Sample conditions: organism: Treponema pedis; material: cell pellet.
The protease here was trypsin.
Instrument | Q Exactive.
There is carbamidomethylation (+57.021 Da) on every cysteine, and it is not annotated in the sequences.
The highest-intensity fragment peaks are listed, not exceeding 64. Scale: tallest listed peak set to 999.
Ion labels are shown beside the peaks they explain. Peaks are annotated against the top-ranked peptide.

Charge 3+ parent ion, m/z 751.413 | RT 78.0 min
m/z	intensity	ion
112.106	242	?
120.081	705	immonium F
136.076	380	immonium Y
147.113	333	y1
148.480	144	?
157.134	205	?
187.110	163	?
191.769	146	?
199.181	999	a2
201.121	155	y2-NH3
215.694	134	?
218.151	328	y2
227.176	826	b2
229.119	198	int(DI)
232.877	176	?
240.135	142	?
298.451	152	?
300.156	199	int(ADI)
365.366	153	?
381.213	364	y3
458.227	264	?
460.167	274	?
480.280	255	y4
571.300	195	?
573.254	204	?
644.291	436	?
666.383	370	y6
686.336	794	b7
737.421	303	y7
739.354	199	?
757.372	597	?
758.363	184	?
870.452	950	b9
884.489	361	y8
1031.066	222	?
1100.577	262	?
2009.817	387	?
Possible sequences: {"ILSGEADIAIVATNFASVVYAK": 0.98}
Modifications: none | Chemical formula: C103H166N24O32 | Monoisotopic mass: 2251.2100 Da | Matched intensity: 61% | Protein: Putative sulfonate/nitrate transport systemsubstrate-binding protein (TPE_0913, S6A889) | Residues: 68-89 | Measured neutral mass: 2251.217 Da